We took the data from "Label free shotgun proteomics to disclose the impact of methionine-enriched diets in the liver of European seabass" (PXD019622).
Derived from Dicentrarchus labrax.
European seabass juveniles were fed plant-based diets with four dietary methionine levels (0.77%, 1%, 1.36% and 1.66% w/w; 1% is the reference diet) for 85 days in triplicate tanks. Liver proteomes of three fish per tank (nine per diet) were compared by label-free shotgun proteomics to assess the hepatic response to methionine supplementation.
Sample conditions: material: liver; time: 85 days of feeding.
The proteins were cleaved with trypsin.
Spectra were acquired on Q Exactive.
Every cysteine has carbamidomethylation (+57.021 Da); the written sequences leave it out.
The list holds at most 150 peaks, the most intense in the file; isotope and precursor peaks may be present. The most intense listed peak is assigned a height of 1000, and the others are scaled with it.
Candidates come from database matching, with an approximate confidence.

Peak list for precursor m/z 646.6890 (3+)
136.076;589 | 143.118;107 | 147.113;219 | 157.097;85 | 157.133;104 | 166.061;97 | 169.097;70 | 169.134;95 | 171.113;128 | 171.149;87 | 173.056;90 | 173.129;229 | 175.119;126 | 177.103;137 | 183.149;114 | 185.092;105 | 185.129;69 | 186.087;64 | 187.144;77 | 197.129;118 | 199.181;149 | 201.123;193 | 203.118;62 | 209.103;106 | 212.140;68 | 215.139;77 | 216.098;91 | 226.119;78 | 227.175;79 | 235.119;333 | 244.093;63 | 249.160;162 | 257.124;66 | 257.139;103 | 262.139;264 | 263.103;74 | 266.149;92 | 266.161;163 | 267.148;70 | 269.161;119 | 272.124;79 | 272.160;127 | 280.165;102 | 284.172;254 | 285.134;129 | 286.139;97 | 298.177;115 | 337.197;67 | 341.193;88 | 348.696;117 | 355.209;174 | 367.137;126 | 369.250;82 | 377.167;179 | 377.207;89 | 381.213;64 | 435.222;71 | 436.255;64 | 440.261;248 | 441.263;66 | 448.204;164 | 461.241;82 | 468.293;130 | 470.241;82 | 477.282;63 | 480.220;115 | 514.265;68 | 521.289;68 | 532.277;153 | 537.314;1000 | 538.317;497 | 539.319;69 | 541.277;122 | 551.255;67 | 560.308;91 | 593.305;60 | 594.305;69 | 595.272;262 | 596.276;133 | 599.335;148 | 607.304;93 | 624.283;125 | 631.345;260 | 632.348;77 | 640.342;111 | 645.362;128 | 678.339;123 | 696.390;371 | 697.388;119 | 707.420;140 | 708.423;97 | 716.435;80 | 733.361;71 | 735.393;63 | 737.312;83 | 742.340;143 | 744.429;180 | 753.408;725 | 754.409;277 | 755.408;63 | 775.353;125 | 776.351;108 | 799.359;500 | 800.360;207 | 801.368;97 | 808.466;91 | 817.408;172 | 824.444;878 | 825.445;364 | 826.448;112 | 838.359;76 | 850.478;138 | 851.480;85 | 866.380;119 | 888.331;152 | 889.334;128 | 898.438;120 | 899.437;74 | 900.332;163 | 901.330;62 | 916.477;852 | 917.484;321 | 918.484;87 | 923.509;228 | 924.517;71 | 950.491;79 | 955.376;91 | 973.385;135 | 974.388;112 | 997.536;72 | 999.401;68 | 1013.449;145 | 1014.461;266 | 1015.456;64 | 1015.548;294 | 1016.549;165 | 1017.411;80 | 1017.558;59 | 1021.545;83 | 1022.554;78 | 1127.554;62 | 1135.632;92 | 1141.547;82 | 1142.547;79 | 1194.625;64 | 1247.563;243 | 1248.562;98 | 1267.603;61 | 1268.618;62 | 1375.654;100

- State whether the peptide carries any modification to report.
  No, none.

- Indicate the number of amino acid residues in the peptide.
  Length: 19 residues.

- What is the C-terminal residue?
  Residue: lysine (K).

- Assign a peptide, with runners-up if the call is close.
  VPSIYAIGDVVAGPMLAHK (prob. 99%)

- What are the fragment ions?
  136.076,immonium Y
147.113,y1
169.134,a2
197.129,b2
226.119,int(AGP)
266.149,b3-H2O
266.161,y2-H2O
267.148,y2-NH3
272.124,int(GDV)
280.165,int(PSI-H2O)
284.172,y2
286.139,int(IGD)
298.177,int(PSI)
337.197,y3-H2O
348.696,y6 2+
355.209,y3
377.207,y7 2+
435.222,int(SIYA)
461.241,int(PSIY)
468.293,y4
532.277,int(PSIYA)
560.308,b5
599.335,y5
631.345,b6
632.348,b6 isotope
645.362,int(PSIYAI)
696.390,y6
697.388,y6 isotope
716.435,a7
744.429,b7
753.408,y7
754.409,y7 isotope
755.408,y7 2nd isotope
824.444,y8
825.445,y8 isotope
826.448,y8 2nd isotope
916.477,b9
917.484,b9 isotope
918.484,b9 2nd isotope
923.509,y9
924.517,y9 isotope
997.536,b10-H2O
1015.548,b10
1016.549,b10 isotope
1017.558,b10 2nd isotope
1194.625,y12